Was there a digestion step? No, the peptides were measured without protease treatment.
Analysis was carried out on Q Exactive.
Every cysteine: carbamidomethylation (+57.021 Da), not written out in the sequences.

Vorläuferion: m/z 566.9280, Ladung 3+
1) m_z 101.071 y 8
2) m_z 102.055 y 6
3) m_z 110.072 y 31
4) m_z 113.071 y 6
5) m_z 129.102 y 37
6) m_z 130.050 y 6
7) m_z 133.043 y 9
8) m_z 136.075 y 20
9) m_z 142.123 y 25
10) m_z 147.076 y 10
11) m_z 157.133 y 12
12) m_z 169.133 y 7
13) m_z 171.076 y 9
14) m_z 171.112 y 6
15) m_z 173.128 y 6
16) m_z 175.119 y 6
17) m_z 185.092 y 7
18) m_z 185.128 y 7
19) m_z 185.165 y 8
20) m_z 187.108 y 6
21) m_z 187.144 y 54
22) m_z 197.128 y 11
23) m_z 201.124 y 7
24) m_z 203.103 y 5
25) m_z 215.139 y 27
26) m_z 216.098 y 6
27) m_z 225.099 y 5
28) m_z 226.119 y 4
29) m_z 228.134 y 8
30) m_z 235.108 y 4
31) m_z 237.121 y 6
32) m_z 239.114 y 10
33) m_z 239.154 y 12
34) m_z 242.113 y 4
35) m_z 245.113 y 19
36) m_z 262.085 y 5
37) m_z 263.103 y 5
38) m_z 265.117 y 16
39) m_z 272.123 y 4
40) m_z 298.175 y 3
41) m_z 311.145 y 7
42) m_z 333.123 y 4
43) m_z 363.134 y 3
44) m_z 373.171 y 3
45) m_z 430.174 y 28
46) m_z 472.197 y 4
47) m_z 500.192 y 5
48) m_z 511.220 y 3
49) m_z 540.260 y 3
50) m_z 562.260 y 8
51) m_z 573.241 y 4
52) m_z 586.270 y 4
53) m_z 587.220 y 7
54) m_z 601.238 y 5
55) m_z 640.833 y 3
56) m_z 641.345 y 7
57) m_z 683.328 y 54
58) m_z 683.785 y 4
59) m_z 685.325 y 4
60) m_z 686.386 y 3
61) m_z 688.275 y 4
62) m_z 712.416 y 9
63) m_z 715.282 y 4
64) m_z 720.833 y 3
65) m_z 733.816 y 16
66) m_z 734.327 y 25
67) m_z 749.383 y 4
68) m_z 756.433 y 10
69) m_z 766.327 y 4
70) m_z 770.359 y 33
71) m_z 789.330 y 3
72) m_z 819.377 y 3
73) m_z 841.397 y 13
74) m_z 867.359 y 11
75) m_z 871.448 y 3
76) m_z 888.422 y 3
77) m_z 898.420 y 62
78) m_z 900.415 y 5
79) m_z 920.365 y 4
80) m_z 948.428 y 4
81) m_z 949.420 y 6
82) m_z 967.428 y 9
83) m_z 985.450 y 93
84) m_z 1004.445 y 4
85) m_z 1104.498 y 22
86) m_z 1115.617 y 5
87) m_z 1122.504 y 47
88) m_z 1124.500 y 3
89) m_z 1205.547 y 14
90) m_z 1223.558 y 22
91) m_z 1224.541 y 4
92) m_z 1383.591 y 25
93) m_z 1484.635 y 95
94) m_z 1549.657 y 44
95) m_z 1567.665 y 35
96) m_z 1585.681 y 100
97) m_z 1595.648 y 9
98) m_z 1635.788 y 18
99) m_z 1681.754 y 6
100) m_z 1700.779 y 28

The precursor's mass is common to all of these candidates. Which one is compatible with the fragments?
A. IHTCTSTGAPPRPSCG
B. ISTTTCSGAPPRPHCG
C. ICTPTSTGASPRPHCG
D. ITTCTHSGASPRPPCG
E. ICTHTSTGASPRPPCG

D - ITTCTHSGASPRPPCG.

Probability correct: 99%
Ions assigned: imm(H) = 110.072, imm(C(cam)) = 133.043, internal-SP = 185.092, a2 = 187.144, b2-H2O = 197.128, internal-TT = 203.103, b2 = 215.139, internal-SGA = 216.098, internal-HS = 225.099, internal-TH = 239.114, internal-TC = 262.085, b3-H2O = 298.175, y3 = 333.123, internal-TTC = 363.134, y4 = 430.174, internal-TCTH = 500.192, y5 = 586.270, y6 = 683.328, y13-NH3^2 = 683.785, y14-H2O^2 = 733.816, y7 = 770.359, y8 = 841.397, y9 = 898.420, y10 = 985.450, y11-H2O = 1104.498, y11 = 1122.504, y12-H2O = 1205.547, y12 = 1223.558, y13 = 1383.591, y14 = 1484.635, y15-H2O = 1567.665, y15 = 1585.681